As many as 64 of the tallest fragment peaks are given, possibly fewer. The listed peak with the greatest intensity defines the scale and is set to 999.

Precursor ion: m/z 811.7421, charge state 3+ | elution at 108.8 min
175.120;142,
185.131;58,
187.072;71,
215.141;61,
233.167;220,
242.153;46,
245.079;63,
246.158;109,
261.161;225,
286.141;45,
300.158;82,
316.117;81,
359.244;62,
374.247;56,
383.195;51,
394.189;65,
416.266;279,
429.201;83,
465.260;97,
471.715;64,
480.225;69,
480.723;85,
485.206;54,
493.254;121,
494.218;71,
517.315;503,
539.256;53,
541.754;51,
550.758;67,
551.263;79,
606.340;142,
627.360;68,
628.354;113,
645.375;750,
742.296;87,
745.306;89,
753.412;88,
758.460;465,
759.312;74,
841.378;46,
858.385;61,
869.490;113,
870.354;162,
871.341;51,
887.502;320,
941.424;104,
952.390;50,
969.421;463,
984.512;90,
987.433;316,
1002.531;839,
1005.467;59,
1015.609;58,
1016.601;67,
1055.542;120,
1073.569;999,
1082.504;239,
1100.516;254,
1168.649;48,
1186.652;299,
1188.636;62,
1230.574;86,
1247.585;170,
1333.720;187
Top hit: ELC[+47.9847]TQHQVLFIADEIQTGLAR
Match probability: 80%
Precursor neutral mass: 2432.204 Da
Peak identities:
mz,ion
1073.569,y10
1002.531,y9
645.375,y6
517.315,y5
758.460,y7
969.421,b8-H2O
887.502,y8
987.433,b8
1186.652,y11
416.266,y4
1100.516,b9
1082.504,b9-H2O
261.161,internal LF
233.167,internal LF-CO
1333.720,y12
1247.585,b10
870.354,b7-H2O
175.120,y1
493.254,y9-NH3^2
628.354,y6-NH3
869.490,y8-H2O
246.158,y2
984.512,y9-H2O
742.296,b6-H2O
429.201,internal IADE
300.158,internal IAD
316.117,internal ADE
551.263,b9^2+i
494.218,b8^2
187.072,internal AD
627.360,y6-H2O
550.758,b9^2
394.189,internal QHQ
245.079,internal DE
359.244,y3
215.141,a2
185.131,internal IA
374.247,internal LFI
871.341,b7-NH3
541.754,b9-H2O^2
1168.649,y11-H2O
242.153,internal IQ

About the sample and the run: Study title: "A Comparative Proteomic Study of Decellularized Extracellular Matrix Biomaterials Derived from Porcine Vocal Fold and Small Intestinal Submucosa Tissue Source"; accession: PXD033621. The specimen is from Sus scrofa. Conditions of this sample: material: small intestinal submucosa; treatment: decellularized (commercial). Digestion enzyme: trypsin. Data acquired on Orbitrap Fusion.